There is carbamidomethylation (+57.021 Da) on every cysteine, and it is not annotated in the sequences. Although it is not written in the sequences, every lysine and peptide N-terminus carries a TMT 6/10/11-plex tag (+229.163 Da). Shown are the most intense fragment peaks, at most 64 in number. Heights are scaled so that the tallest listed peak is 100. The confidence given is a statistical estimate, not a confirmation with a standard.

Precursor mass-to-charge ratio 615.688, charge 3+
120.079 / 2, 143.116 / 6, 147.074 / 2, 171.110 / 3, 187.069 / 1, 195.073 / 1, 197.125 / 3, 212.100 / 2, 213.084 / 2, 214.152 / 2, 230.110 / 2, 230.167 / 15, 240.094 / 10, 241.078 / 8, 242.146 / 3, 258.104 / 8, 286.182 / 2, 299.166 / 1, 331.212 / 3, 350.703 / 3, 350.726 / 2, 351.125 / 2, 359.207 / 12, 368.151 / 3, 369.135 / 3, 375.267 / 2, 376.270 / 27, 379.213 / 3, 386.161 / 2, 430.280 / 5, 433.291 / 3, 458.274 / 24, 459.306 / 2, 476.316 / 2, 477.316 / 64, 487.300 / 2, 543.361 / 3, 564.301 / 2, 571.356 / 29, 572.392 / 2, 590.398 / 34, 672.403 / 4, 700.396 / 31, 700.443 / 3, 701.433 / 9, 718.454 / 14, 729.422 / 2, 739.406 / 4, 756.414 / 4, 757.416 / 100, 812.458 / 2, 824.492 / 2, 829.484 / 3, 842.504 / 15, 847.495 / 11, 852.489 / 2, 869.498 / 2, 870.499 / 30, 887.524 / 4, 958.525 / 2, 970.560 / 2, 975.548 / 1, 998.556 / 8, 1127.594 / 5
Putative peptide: EVLEGLQEQLTK
Conf.: confident, 99%
Other contenders: nothing close
Mods: only the fixed ones
Protein: MKIAA4127 protein (Bltp3a, Q570Z6)
Residues: 916-927
Protein's organism: Mus musculus
Labelled peaks: 376.270 -> y1; 477.316 -> y2; 590.398 -> y3; 718.454 -> y4; 847.495 -> y5; 975.548 -> y6; 359.207 -> b1; 458.274 -> b2; 571.356 -> b3; 700.396 -> b4; 757.416 -> b5; 870.499 -> b6; 998.556 -> b7; 1127.594 -> b8; 459.306 -> y2-H2O; 572.392 -> y3-H2O; 700.443 -> y4-H2O; 701.433 -> y4-NH3; 350.726 -> y4-H2O++; 829.484 -> y5-H2O; 958.525 -> y6-NH3; 739.406 -> b5-H2O; 852.489 -> b6-H2O; 331.212 -> a1; 430.280 -> a2; 543.361 -> a3; 672.403 -> a4; 729.422 -> a5; 842.504 -> a6; 970.560 -> a7; 143.116 -> int(GL-CO); 171.110 -> int(GL); 187.069 -> int(EG); 214.152 -> int(LQ-CO); 230.110 -> int(QE-CO); 240.094 -> int(QE-H2O); 242.146 -> int(LQ); 258.104 -> int(QE); 299.166 -> int(GLQ); 368.151 -> int(QEQ-H2O); 386.161 -> int(QEQ); 230.167 -> tag ion

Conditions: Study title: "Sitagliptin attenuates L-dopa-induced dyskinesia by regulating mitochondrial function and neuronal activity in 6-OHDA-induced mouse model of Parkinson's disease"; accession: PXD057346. The biological material was derived from Mus musculus. The sample: run type: fraction series; material: striatum; mixed conditions: vehicle + L-dopa and sitagliptin + L-dopa; fraction: fraction 01. Enzyme: trypsin. The fragmentation method was HCD, and the measurements were made on Orbitrap Exploris 240.